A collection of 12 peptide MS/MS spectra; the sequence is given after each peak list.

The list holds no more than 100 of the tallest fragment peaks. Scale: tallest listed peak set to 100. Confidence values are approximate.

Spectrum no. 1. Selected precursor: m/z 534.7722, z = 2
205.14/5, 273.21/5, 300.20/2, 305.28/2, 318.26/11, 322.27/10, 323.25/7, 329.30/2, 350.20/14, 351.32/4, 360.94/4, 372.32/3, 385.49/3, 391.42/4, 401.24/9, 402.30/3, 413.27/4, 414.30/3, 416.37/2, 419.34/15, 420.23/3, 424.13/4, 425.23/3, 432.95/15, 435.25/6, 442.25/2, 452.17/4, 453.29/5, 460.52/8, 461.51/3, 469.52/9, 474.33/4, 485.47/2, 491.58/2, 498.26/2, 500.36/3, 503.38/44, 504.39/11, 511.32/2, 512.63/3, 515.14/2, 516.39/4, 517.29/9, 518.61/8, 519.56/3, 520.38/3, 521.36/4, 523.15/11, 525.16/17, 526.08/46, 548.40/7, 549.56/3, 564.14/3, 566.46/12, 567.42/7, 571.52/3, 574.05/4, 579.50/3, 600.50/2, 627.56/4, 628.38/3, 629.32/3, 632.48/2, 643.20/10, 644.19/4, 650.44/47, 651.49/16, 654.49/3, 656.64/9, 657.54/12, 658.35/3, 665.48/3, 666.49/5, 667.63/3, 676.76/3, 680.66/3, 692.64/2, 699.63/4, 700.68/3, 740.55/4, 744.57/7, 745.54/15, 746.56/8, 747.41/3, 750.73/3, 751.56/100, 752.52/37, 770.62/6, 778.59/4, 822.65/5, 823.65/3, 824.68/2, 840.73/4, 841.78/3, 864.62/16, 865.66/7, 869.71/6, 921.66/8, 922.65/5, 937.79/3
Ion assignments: 205.14: b_2+, 318.26: b_3+, 391.42: a_4+, 401.24: b_4-H2O+, 419.34: b_4+, 420.23: b_4+ isotope, 432.95: y_8++, 503.38: y_5+, 504.39: y_5+ isotope, 526.08: p-H2O++, 548.40: b_5-H2O+, 549.56: b_5-H2O+ isotope, 566.46: b_5+, 632.48: y_6-H2O+, 650.44: y_6+, 651.49: y_6+ isotope, 751.56: y_7+, 752.52: y_7+ isotope, 778.59: b_7+, 864.62: y_8+, 921.66: y_9+
Proposed peptides:
1. FGITFPDSGK (very high)
Backbone bonds with an ion: 6 of 9; Order taken from the database: P6-D7, S8-K10

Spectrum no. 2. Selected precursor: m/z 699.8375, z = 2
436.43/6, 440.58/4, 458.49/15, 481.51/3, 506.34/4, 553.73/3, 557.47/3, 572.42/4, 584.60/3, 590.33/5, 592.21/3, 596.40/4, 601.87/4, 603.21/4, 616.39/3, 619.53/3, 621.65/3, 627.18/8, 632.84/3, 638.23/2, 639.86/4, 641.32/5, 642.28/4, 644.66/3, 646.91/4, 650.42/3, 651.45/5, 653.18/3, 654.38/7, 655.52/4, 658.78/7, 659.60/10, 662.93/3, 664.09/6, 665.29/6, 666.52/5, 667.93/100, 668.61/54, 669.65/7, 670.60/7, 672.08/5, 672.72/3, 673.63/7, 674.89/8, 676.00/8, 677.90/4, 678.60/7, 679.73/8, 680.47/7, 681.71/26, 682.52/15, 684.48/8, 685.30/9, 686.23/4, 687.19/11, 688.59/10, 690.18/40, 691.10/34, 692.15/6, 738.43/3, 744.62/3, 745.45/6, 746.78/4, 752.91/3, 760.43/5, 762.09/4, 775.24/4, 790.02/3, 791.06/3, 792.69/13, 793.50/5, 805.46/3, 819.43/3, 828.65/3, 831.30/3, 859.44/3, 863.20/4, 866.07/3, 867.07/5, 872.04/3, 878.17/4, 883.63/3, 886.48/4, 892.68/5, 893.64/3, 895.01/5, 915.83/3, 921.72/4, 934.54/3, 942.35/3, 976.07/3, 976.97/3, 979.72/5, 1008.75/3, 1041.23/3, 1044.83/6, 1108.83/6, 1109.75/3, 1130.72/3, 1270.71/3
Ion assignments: 458.49: y_8++, 654.38: y_6+, 745.45: b_7+
Proposed peptides:
1. RVGVAM[+15.9949]DFSEGSK (high)
Backbone bonds with an ion: 2 of 12; Order taken from the database: R1-A5, M6-D7, F8-K13

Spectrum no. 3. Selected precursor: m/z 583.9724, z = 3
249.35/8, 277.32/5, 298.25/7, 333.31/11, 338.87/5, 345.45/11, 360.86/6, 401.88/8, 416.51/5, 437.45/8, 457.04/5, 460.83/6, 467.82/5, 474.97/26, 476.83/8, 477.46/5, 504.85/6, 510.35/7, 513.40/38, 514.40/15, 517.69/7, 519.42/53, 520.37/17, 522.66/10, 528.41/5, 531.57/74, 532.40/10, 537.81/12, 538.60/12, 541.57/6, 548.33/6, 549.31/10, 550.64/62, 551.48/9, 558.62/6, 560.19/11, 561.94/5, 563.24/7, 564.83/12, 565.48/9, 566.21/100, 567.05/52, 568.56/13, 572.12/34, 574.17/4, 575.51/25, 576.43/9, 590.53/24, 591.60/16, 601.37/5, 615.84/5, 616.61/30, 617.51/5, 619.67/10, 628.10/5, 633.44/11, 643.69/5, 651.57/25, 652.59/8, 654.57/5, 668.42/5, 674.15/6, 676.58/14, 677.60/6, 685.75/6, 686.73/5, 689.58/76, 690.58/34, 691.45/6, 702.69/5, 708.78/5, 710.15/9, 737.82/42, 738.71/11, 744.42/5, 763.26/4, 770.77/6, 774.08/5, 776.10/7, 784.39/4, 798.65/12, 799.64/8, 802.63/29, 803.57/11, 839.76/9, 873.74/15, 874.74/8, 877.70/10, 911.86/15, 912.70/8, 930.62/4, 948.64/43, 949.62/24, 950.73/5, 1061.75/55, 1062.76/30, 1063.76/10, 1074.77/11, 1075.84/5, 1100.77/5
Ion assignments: 249.35: a_2+, 277.32: b_2+, 333.31: y_2+, 345.45: y_5++, 474.97: b_8++, 519.42: y_3+, 520.37: y_3+ isotope, 522.66: b_9-H2O++, 531.57: b_9++, 550.64: y_9++, 572.12: b_10-H2O++, 590.53: y_4+, 616.61: b_11++, 633.44: b_5-H2O+, 643.69: y_10++, 651.57: b_5+, 652.59: b_5+ isotope, 689.58: y_5+, 690.58: y_5+ isotope, 737.82: y_12++, 802.63: y_6+, 803.57: y_6+ isotope, 873.74: y_7+, 874.74: y_7+ isotope, 877.70: b_7+, 930.62: b_8-H2O+, 948.64: b_8+, 949.62: b_8+ isotope, 1061.75: b_9+, 1062.76: b_9+ isotope
Proposed peptides:
1. YLSTWPEALVAWWK (very high)
Backbone bonds with an ion: 9 of 13; Order taken from the database: Y1-L2, S3-T4, P6-E7, W13-K14

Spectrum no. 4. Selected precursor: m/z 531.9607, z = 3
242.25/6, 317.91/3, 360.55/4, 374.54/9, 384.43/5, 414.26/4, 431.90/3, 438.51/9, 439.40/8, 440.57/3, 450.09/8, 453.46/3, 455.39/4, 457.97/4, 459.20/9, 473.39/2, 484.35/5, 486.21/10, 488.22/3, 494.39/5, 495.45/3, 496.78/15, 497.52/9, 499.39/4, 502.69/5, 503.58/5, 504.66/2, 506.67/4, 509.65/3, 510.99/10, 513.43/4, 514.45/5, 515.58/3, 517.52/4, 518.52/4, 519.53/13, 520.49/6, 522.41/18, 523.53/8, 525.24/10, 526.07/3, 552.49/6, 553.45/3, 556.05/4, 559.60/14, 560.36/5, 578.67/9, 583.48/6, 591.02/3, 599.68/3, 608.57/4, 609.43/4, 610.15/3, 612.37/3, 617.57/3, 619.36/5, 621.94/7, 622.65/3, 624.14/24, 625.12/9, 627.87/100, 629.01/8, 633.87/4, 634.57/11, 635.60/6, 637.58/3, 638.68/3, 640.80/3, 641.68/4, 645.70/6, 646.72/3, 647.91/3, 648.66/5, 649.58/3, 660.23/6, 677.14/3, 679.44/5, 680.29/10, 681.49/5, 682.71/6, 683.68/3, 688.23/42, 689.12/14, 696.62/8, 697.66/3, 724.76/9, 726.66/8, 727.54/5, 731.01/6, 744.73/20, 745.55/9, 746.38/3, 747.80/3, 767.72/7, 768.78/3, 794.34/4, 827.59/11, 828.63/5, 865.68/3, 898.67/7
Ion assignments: 242.25: b_3+, 497.52: y_8-H2O++, 552.49: y_4+, 553.45: y_4+ isotope, 578.67: b_12++, 583.48: b_7+, 680.29: y_5+, 696.62: b_8+, 697.66: b_8+ isotope, 724.76: b_14++, 726.66: y_13++, 827.59: y_6+, 828.63: y_6+ isotope, 898.67: y_7+
Proposed peptides:
1. AAVAQAALAFQLYEK (high)
Backbone bonds with an ion: 9 of 14; Order taken from the database: A4-A7, Y13-E14

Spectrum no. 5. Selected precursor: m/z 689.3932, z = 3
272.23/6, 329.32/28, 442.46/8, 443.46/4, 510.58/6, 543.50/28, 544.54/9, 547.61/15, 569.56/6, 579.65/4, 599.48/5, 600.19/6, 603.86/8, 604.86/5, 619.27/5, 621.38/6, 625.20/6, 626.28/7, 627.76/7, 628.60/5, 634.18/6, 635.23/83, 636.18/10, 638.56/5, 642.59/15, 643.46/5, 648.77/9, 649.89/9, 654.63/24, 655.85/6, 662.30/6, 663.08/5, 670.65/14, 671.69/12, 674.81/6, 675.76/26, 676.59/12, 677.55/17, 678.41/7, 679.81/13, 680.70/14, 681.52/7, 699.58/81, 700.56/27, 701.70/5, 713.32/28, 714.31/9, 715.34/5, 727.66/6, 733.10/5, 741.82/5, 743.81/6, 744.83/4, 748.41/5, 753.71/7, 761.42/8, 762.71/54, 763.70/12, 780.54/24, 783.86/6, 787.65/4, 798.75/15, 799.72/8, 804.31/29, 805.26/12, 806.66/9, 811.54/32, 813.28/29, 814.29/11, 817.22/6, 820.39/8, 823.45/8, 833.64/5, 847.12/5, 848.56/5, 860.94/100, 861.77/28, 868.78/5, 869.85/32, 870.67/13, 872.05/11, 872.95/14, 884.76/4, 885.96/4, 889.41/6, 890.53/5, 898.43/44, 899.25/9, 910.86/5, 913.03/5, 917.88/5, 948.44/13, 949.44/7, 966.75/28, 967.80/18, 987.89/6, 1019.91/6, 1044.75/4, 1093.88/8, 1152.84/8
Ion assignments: 329.32: y_3+, 442.46: y_4+, 543.50: y_5+, 544.54: y_5+ isotope, 635.23: b_13++, 642.59: y_6+, 643.46: y_6+ isotope, 675.76: b_14-H2O++, 699.58: y_7+, 700.56: y_7+ isotope, 762.71: b_16++, 798.75: y_8+, 799.72: y_8+ isotope, 804.31: b_17-H2O++, 806.66: y_16++, 813.28: b_17++, 860.94: b_18-H2O++, 868.78: b_9+, 869.85: b_18++, 898.43: b_19++
Proposed peptides:
1. AALQAGIDKLTDAVGVTLGPR (very high)
Backbone bonds with an ion: 9 of 20; Order taken from the database: A1-A5, G6-K9, L10-A13, P20-R21

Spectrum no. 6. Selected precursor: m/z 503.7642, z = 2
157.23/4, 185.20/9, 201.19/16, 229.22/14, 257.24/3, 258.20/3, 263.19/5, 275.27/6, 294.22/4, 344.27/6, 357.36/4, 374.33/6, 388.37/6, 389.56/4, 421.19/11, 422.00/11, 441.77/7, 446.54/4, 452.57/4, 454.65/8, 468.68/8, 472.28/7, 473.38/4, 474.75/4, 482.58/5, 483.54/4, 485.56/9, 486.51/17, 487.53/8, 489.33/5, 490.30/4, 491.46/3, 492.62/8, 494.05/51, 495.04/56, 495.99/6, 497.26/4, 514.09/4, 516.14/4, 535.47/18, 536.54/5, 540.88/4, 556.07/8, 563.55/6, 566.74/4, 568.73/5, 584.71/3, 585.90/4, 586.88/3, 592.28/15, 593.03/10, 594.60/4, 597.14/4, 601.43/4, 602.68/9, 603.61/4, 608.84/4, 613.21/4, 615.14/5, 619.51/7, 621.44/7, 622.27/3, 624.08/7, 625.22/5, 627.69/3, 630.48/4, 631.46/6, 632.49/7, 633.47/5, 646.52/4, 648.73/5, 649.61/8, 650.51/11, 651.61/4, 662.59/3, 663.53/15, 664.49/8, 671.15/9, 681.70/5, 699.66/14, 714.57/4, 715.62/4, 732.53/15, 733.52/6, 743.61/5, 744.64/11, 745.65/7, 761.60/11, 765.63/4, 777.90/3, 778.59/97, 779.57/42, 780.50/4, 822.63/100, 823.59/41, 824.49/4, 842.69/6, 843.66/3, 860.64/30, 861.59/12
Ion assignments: 201.19: a_2+, 229.22: b_2+, 275.27: y_2+, 344.27: b_3+, 388.37: y_3+, 472.28: b_4+, 495.04: p-H2O++, 535.47: y_4+, 536.54: y_4+ isotope, 601.43: b_5-H2O+, 619.51: b_5+, 646.52: y_5-NH3+, 663.53: y_5+, 664.49: y_5+ isotope, 714.57: b_6-H2O+, 732.53: b_6+, 733.52: b_6+ isotope, 761.60: y_6-NH3+, 778.59: y_6+, 779.57: y_6+ isotope, 860.64: b_7+, 861.59: b_7+ isotope
Proposed peptides:
1. DLDQFIQK (very high)
Backbone bonds with an ion: 6 of 7; Order taken from the database: D1-L2

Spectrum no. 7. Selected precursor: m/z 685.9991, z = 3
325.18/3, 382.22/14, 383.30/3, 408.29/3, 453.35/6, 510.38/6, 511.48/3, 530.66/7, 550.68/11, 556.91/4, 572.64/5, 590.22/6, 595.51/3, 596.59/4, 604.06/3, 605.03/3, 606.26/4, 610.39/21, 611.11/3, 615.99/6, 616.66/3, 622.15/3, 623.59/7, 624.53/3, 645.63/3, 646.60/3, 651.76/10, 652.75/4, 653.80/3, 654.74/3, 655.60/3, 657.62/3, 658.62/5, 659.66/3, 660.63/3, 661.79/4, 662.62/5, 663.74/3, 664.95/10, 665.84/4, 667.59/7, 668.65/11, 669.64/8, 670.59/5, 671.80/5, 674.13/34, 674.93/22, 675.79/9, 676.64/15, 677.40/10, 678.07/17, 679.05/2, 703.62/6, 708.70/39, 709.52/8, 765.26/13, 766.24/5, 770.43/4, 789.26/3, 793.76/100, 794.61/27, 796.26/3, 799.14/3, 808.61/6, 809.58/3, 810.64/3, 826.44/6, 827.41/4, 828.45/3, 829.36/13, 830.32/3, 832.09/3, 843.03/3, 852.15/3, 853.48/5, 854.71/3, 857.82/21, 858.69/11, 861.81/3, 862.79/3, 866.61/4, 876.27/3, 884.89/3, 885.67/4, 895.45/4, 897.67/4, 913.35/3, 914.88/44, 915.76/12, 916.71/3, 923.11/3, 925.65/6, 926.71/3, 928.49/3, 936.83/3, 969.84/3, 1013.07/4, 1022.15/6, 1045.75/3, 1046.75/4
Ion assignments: 382.22: b_4-H2O+ or y_10+++, 610.39: y_18+++, 651.76: y_12++, 708.70: y_13++, 765.26: y_14++, 793.76: y_15++, 829.36: y_16++, 857.82: y_17++, 914.88: y_18++
Proposed peptides:
1. EVNGAGINASFAVHQDVDGR (very high)
Backbone bonds with an ion: 7 of 19; Order taken from the database: E1-V2, A9-R20

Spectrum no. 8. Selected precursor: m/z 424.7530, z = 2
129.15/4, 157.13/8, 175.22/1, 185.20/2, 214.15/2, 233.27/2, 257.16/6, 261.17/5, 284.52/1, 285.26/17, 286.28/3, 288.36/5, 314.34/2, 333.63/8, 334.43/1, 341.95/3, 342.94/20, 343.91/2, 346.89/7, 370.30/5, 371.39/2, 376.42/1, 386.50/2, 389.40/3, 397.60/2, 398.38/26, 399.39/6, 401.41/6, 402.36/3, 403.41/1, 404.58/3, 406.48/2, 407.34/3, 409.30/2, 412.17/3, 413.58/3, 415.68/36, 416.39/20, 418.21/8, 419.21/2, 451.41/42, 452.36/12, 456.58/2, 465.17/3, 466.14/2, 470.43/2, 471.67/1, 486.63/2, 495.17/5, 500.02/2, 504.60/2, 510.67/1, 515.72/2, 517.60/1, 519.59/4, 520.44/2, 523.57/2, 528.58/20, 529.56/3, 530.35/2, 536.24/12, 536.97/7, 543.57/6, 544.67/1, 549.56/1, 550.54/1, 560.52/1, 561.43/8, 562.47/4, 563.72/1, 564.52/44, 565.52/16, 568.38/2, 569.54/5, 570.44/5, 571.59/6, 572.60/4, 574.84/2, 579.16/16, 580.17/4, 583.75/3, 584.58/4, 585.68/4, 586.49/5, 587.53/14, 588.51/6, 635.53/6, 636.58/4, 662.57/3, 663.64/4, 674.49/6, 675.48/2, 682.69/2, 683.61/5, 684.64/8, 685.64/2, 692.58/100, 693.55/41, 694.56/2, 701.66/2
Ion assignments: 129.15: a_2+, 157.13: b_2+, 285.26: b_4+, 288.36: y_2+, 398.38: b_5+, 399.39: b_5+ isotope, 415.68: p-H2O++, 451.41: y_3+, 452.36: y_3+ isotope, 561.43: b_6+, 562.47: b_6+ isotope, 564.52: y_4+, 565.52: y_4+ isotope, 635.53: y_5+, 674.49: b_7+, 692.58: y_6+, 693.55: y_6+ isotope
Proposed peptides:
1. GVGALYLR (very high)
Backbone bonds with an ion: 6 of 7; Order taken from the database: G1-V2

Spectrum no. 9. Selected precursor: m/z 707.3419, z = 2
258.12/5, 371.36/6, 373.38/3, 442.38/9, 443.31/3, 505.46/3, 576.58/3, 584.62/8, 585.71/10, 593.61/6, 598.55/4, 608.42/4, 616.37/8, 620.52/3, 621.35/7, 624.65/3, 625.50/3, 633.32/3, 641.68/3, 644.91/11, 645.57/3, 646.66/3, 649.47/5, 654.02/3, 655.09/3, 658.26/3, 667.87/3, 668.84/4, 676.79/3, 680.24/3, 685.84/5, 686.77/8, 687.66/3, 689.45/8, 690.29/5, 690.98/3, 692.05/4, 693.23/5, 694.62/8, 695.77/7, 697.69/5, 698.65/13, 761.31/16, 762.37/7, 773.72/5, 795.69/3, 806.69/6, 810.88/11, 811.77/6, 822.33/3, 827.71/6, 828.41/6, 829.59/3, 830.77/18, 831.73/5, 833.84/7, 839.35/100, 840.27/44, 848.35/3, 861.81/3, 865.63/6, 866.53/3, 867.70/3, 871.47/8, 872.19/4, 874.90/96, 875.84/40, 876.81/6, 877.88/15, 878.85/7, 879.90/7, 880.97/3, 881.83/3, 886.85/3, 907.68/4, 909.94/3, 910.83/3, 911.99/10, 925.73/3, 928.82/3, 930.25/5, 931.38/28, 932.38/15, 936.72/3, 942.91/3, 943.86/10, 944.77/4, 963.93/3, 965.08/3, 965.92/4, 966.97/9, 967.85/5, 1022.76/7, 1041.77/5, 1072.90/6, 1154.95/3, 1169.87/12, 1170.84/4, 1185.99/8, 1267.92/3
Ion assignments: 585.71: y_10++, 608.42: b_5+, 689.45: b_6-H2O+ or y_6-H2O+, 698.65: p-H2O++
Proposed peptides:
1. MLFDTVSDMLNK (high)
Backbone bonds with an ion: 2 of 11; Order taken from the database: M1-L2, F3-T5, V6-K12

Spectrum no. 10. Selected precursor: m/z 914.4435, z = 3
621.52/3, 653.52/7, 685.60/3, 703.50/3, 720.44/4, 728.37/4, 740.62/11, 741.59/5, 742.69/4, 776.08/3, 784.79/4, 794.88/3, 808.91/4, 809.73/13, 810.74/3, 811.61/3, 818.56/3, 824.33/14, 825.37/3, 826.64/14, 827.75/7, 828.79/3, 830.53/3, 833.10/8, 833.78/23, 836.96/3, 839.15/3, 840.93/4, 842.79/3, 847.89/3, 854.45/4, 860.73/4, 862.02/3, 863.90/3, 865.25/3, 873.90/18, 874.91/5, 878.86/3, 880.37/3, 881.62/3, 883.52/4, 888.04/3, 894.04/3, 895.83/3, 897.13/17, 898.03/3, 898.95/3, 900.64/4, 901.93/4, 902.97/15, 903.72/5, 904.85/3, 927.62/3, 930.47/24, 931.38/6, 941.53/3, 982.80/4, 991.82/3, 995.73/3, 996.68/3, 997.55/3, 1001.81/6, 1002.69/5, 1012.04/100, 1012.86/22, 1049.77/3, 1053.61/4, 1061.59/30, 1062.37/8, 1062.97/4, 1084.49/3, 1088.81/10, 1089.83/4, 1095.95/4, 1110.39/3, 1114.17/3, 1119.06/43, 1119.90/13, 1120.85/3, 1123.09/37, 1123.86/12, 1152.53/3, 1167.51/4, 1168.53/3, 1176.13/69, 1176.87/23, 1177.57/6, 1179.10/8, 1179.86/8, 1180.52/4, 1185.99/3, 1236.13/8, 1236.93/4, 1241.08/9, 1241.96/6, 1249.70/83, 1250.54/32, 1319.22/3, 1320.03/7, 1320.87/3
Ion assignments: 824.33: y_13++, 873.90: b_14++ or y_14++, 930.47: y_15++, 1119.06: y_18++
Proposed peptides:
1. DEFNDVYIVYELMDTDLHQIIR (high)
Backbone bonds with an ion: 3 of 21; Order taken from the database: D1-N4, D5-Y7, I8-V9, Y10-R22

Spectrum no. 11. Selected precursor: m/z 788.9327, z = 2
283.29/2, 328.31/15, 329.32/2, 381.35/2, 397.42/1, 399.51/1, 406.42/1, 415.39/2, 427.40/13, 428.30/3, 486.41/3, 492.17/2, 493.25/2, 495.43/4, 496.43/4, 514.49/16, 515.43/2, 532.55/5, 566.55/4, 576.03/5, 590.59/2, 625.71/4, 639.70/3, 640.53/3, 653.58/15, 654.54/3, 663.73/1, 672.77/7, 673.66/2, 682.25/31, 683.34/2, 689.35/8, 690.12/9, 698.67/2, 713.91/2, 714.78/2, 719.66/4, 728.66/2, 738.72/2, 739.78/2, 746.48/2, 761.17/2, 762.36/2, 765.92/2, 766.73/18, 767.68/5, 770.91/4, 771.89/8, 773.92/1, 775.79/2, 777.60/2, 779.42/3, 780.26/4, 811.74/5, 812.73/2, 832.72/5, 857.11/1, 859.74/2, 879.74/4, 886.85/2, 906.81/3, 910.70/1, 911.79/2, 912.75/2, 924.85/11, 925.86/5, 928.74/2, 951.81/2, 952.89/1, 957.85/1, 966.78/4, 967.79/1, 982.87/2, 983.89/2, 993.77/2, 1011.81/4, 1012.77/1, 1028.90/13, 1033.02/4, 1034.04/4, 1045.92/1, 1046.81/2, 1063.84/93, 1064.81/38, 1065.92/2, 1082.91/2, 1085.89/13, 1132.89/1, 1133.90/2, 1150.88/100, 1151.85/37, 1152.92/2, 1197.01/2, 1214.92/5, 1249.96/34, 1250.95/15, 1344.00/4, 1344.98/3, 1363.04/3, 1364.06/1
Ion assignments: 328.31: b_3+, 427.40: b_4+, 428.30: b_4+ isotope, 495.43: y_4+, 514.49: b_5+, 515.43: b_5+ isotope, 532.55: y_10++, 566.55: y_5+, 576.03: y_11++, 625.71: y_12++, 653.58: y_6+, 654.54: y_6+ isotope, 682.25: y_13++, 766.73: y_7+, 767.68: y_7+ isotope, 780.26: p-H2O++, 811.74: b_8+, 812.73: b_8+ isotope, 879.74: y_8+, 906.81: b_9-H2O+, 924.85: b_9+, 925.86: b_9+ isotope, 966.78: y_9+, 967.79: y_9+ isotope, 1011.81: b_10+, 1012.77: b_10+ isotope, 1063.84: y_10+, 1064.81: y_10+ isotope, 1082.91: b_11+, 1150.88: y_11+, 1151.85: y_11+ isotope, 1197.01: b_12+, 1249.96: y_12+, 1250.95: y_12+ isotope, 1344.00: b_13+, 1363.04: y_13+, 1364.06: y_13+ isotope
Proposed peptides:
1. DVIVSPSILSANFSK (very high)
Backbone bonds with an ion: 12 of 14; Order taken from the database: D1-V2, S14-K15

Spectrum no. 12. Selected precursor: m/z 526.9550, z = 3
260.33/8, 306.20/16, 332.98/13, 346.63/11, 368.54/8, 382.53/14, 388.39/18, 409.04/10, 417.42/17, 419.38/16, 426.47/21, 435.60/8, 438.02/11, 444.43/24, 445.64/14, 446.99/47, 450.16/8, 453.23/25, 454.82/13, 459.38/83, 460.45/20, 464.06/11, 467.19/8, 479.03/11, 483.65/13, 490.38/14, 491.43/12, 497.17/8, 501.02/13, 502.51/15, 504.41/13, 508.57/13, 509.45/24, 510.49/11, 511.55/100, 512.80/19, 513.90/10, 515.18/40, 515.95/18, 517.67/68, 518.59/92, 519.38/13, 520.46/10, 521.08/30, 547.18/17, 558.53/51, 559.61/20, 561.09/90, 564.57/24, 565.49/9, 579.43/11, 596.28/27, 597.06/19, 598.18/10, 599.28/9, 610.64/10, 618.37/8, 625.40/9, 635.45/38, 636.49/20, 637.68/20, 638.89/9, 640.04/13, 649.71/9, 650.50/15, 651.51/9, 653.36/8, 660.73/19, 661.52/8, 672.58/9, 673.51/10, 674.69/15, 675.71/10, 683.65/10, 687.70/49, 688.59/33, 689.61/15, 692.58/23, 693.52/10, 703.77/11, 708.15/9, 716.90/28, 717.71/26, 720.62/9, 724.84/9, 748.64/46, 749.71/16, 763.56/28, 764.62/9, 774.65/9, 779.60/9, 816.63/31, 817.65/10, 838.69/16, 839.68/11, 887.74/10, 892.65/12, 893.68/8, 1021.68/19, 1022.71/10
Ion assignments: 260.33: y_2+, 382.53: b_7++, 388.39: y_3+, 409.04: y_7++, 444.43: y_8++, 446.99: b_8++, 459.38: y_4+, 460.45: y_4+ isotope, 501.02: y_9++, 511.55: b_9++, 558.53: y_5+, 559.61: y_5+ isotope, 561.09: b_10++, 579.43: b_5+, 660.73: b_12++, 687.70: y_6+, 692.58: b_6+, 693.52: b_6+ isotope, 763.56: b_7+, 764.62: b_7+ isotope, 816.63: y_7+, 817.65: y_7+ isotope, 892.65: b_8+, 893.68: b_8+ isotope, 1021.68: b_9+, 1022.71: b_9+ isotope
Proposed peptides:
1. AIHQEIAEEVAQLK (very high)
Backbone bonds with an ion: 8 of 13; Order taken from the database: A1-E5, L13-K14

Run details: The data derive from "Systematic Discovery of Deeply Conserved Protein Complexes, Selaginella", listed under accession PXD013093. Organism: Selaginella moellendorffii. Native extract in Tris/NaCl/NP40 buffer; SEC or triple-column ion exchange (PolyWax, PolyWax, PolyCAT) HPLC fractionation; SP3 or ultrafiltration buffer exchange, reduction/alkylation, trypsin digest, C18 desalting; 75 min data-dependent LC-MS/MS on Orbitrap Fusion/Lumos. The digest was prepared with trypsin. Acquired on Orbitrap Fusion Lumos. Fragment m/z values are accurate only to about 0.5.